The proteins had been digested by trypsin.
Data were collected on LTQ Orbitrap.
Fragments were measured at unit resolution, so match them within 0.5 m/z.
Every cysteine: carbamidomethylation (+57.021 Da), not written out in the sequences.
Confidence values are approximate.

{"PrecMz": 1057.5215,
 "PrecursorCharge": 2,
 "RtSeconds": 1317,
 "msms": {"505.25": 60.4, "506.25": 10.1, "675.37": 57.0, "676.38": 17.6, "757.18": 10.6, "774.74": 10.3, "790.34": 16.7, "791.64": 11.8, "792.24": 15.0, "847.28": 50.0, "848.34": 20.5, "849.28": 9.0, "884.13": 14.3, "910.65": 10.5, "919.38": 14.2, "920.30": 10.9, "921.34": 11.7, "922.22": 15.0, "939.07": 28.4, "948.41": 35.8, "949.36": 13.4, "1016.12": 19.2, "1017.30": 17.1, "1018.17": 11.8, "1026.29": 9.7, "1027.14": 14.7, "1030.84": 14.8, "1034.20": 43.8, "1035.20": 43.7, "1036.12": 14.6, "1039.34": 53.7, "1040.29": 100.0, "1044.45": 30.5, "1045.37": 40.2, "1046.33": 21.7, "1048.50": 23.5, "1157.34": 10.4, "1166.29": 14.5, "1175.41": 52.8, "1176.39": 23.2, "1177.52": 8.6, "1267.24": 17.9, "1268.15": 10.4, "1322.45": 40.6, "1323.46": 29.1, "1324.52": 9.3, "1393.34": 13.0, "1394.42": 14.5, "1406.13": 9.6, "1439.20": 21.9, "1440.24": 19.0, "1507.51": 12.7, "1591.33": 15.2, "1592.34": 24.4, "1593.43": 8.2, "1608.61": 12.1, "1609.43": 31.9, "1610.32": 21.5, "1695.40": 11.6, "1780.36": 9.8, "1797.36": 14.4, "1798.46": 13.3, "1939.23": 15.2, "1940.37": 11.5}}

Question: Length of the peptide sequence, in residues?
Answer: It contains 21 residues.

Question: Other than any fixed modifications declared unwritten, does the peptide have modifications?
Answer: The answer is no.

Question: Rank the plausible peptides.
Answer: IYAASTNAFINTGDGLGMAAR - 0.99

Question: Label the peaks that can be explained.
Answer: {"505.25": "y5+", "675.37": "y7+", "1175.41": "y12+", "847.28": "y9+", "1322.45": "y13+", "948.41": "y10+", "1609.43": "b16+", "1323.46": "y13+ iso1", "939.07": "b9+", "1048.50": "prec-H2O++", "1176.39": "y12+ iso1", "1610.32": "b16+ iso1", "848.34": "y9+ iso1", "676.38": "y7+ iso1", "790.34": "y8+", "792.24": "b8+", "922.22": "b9-NH3+", "1166.29": "b11+", "919.38": "y19++", "949.36": "y10+ iso1", "1393.34": "y14+", "1507.51": "y15+", "1608.61": "y16+", "921.34": "b9-H2O+", "1695.40": "y17+", "1157.34": "y12-H2O+"}

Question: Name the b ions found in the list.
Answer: b8, b9, b11 and b16.

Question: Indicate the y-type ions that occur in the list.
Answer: y5, y7, y8, y9, y10, y12, y13, y14, y15, y16, y17 and y19.

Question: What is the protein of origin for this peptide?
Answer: Succinate dehydrogenase flavoprotein subunit (GJQ57_12940, A0A7X2HN46, Ralstonia pickettii), residues 213 to 233 (not unique: other genes encoding it, 3).